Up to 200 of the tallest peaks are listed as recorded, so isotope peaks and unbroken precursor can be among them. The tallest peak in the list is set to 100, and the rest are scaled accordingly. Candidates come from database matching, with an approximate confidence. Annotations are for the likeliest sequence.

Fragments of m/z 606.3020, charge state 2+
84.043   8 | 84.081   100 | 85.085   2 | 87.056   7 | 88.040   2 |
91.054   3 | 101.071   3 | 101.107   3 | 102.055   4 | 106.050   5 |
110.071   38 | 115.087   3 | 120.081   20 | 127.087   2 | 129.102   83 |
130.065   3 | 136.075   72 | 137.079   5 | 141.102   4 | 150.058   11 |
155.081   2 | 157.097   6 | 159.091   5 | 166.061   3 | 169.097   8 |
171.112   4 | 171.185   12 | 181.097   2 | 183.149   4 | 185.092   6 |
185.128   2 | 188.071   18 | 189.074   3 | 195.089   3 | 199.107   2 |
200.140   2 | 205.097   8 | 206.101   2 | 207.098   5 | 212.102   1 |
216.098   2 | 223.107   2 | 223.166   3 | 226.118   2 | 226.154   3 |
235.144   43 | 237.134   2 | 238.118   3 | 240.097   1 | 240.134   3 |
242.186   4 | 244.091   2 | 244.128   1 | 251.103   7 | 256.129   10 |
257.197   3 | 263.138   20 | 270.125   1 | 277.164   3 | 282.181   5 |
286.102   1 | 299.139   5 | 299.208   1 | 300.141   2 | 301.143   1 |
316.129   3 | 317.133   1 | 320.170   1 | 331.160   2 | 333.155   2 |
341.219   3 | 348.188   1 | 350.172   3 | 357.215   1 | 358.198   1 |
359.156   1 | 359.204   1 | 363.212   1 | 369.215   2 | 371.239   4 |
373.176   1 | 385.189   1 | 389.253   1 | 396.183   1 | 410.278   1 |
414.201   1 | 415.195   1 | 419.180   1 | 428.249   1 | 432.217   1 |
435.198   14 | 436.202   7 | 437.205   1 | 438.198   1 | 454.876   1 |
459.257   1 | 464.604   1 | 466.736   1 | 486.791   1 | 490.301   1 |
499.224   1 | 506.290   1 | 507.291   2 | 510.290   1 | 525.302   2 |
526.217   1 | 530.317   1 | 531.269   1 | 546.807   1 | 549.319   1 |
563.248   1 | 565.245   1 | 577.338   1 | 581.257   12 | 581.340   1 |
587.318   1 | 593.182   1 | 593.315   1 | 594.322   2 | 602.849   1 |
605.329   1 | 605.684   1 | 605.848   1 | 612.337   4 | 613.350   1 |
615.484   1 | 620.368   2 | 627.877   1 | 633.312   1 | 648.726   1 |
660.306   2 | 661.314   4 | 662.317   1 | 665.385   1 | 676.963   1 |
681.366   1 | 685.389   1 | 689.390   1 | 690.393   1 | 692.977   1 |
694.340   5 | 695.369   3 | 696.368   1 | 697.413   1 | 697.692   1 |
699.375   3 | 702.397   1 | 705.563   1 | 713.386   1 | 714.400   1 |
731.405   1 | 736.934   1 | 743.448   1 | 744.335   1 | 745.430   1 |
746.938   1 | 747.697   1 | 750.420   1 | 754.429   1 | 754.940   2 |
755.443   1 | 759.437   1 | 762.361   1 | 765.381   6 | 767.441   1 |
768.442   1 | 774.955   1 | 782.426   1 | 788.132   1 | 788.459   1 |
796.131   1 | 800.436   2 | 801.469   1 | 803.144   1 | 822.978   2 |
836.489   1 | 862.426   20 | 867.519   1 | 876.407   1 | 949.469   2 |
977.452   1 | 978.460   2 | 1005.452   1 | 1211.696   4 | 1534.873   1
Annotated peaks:
y1 +M	150.058
y2 +T	251.103
y5 +KDS	581.257
y6 +I	694.340
y7 +A	765.381
y8 +P	862.426
y9 +S	949.469
b2 +VY	263.138
b3 +S	350.172
b7	759.437
y5-18	563.248
a2	235.144
internal SPA-18	238.118
internal SPA	256.129
internal PAI	282.181
internal KDS	331.160
internal IKD	357.215
internal SPAI	369.215
internal PAIK	410.278
internal AIKD	428.249
internal PAIKD	525.302
internal PAIKDS	612.337
imm(K-17)	84.081
imm(D)	88.040
imm(K)	101.107
imm(Y)	136.075
imm(K-17) isotope	85.085
imm(Y) isotope	137.079
Match: VYSPAIKDSTM
P(correct): 99%
Mods: none | Theoretical neutral mass: 1210.5904 Da | Precursor mass error: -0.8 ppm | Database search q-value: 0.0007 | Protein's organism: Homo sapiens | Observed mass: 1210.589 Da

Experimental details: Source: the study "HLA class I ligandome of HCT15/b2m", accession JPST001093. The material is from Homo sapiens. Data were acquired on peptides that had not been treated with a protease. The mass spectrometer used for acquisition was Q Exactive.